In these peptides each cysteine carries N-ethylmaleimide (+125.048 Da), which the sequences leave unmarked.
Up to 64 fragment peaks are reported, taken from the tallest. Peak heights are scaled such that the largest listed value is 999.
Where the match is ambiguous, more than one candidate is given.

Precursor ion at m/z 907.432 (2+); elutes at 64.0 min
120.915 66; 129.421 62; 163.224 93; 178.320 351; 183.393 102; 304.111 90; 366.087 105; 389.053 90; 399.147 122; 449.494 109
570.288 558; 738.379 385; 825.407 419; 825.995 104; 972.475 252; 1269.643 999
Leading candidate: [Acetyl]-ASTDQPSLFSPAPGGPDK
Assignment confidence: very likely
Formula: C79H120N20O29
Theoretical neutral mass: 1812.8530 Da
Matched intensity: 72%
Backbone bonds with an ion: 5 of 17
Measured neutral mass: 1812.849 Da
Order not shown by the fragments: A1-Q5, P6-L8, P11-A12, P13-K18
Interpreted peaks:
| m/z | ion |
|---|---|
| 304.111 | STD internal |
| 399.147 | b_4-H2O |
| 570.288 | y_6 |
| 738.379 | y_8 |
| 825.407 | y_9 |
| 972.475 | y_10 |
| 1269.643 | y_13 |

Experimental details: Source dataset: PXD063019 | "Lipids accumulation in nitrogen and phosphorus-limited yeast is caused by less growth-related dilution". Species in the dataset: Yarrowia lipolytica and Rhodotorula toruloides. Experimental condition: strain: IFO0880; material: cells; method: label-free data-dependent acquisition, Orbitrap Fusion Lumos. The protein sample was treated with trypsin for digestion. Peptide fragmentation: HCD.